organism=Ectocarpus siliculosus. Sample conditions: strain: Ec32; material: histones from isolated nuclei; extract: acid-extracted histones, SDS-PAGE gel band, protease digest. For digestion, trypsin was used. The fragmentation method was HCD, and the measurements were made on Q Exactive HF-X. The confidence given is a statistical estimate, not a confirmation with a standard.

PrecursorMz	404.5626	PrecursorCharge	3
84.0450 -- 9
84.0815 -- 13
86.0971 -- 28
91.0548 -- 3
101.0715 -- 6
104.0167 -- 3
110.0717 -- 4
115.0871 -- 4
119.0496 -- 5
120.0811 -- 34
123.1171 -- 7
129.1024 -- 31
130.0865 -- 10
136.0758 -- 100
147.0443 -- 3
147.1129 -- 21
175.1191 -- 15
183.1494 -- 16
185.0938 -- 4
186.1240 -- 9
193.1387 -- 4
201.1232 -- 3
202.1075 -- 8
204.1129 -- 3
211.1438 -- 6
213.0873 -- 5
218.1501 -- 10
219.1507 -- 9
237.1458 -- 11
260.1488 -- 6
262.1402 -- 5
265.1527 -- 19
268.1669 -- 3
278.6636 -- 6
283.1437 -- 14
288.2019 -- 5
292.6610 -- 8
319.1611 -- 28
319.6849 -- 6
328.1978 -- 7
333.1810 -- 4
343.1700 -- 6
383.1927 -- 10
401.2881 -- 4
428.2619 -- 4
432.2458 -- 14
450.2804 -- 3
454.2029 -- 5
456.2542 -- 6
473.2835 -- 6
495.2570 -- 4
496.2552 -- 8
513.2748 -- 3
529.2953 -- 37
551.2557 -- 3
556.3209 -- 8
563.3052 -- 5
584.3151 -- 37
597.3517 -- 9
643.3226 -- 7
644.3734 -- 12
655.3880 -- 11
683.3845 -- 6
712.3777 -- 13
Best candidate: ADRLQVPIGDK
Estimated confidence: high
Modified residues: none; Precursor mass error: -0.8 ppm; Share of listed intensity explained: 45%; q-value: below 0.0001; From protein: ATP-citrate synthase (Esi_0175_0014, D7FN48); Position in protein: 156-166; Neutral mass: 1210.666 Da
Fragment assignments:
b5	584.3151
y5	529.2953
y1-18	129.1024
Imm-L/I	86.0971
y3	319.1611
y1	147.1129
y5(2+)	265.1527
y4	432.2458
Imm-K-17	84.0815
a6	655.3880
PIGD internal	383.1927
y1-17	130.0865
Imm-Q-17	84.0450
a5	556.3209
b5(2+)	292.6610
b3	343.1700
b4	456.2542
b6	683.3845
Imm-Q	101.0715
y2	262.1402
a4	428.2619
DRLQ internal	513.2748
PIG internal	268.1669